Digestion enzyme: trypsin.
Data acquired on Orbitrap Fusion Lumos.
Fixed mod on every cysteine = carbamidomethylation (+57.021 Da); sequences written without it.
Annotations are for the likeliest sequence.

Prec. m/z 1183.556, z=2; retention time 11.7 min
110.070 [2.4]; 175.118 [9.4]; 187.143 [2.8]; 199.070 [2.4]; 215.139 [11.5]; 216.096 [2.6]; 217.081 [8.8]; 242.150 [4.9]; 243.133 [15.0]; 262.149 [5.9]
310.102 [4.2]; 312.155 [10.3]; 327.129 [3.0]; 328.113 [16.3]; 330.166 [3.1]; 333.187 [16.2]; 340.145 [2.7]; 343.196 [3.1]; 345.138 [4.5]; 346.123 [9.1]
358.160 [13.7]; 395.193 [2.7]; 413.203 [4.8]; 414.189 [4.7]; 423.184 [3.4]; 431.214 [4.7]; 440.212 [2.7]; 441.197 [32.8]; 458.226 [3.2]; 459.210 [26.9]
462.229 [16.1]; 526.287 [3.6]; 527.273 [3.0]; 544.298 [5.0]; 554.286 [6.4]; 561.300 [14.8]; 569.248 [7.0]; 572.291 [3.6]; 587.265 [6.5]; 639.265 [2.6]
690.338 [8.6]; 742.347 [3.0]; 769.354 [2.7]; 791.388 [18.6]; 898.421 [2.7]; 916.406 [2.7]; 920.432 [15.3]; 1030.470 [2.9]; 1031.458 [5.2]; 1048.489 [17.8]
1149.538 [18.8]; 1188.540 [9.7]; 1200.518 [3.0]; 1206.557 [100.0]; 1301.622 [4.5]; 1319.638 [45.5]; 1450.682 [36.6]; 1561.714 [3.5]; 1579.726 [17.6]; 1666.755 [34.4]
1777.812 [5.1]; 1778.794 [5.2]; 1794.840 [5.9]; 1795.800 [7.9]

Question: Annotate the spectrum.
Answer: 175.118 -> y(1), 199.070 -> int DT-H2O, 215.139 -> a(2), 216.096 -> int QS, 217.081 -> int DT, 242.150 -> int IQ, 243.133 -> b(2), 262.149 -> y(2), 327.129 -> int QSE-H2O, 328.113 -> int EDT-H2O, 330.166 -> a(3), 333.187 -> y(3), 343.196 -> int TIQ, 345.138 -> int QSE, 346.123 -> int EDT, 358.160 -> b(3), 431.214 -> a(4), 441.197 -> b(4)-H2O, 458.226 -> int DTIQ, 459.210 -> b(4), 462.229 -> y(4), 544.298 -> a(5), 554.286 -> b(5)-H2O, 561.300 -> y(5), 572.291 -> b(5), 690.338 -> y(6), 791.388 -> y(7), 898.421 -> b(8)-H2O, 920.432 -> y(8), 1030.470 -> y(9)-H2O, 1031.458 -> y(9)-NH3, 1048.489 -> y(9), 1149.538 -> y(10), 1188.540 -> y(11)-H2O, 1206.557 -> y(11), 1301.622 -> y(12)-H2O, 1319.638 -> y(12), 1450.682 -> y(13), 1561.714 -> y(14)-H2O, 1579.726 -> y(14), 1666.755 -> y(15)

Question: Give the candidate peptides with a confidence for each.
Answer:
- IEDTIQSEMLGTQETEVEASR	99%

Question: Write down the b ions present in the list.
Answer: b2, b3, b4 and b5.

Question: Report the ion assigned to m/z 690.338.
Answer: The ion at m/z 690.338 is y(6), corresponding to the last 6 residues (EVEASR), charge 1+.

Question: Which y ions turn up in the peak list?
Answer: y1, y2, y3, y4, y5, y6, y7, y8, y9, y10, y11, y12, y13, y14 and y15.